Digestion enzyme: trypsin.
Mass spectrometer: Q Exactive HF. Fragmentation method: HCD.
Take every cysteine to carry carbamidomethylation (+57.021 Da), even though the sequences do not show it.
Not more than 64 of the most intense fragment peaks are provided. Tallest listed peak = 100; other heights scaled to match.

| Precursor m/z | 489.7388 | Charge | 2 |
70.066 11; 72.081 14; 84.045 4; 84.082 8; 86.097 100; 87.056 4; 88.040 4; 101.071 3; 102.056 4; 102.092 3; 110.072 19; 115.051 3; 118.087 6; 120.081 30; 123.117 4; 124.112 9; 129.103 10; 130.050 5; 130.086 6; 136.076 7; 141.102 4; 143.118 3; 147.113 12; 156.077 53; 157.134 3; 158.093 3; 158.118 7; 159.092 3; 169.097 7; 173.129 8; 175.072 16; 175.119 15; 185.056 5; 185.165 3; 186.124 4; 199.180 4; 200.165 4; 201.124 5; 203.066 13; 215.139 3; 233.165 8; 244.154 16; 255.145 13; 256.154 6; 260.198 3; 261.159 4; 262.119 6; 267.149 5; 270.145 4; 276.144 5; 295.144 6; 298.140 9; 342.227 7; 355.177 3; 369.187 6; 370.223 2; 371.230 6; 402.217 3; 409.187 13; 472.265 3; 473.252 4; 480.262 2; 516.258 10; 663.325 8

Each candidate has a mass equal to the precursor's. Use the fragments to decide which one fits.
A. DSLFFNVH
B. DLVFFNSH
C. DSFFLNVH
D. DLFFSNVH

A fits best. b and y ions matched: 6 for A, 1 for B, 4 for C and 3 for D.

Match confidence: firm
Peaks accounted for: 72.081 -> imm. V, 86.097 -> imm. L/I, 87.056 -> imm. N, 88.040 -> a1, 110.072 -> imm. H, 120.081 -> imm. F, 156.077 -> y1, 173.129 -> int. SL-CO, 175.072 -> a2, 185.056 -> b2-H2O, 201.124 -> int. SL, 203.066 -> b2, 233.165 -> int. LF-CO, 255.145 -> y2, 261.159 -> int. LF, 262.119 -> int. FN, 267.149 -> int. FF-CO, 295.144 -> int. FF, 298.140 -> b3-H2O, 369.187 -> y3, 409.187 -> int. FFN, 516.258 -> y4, 663.325 -> y5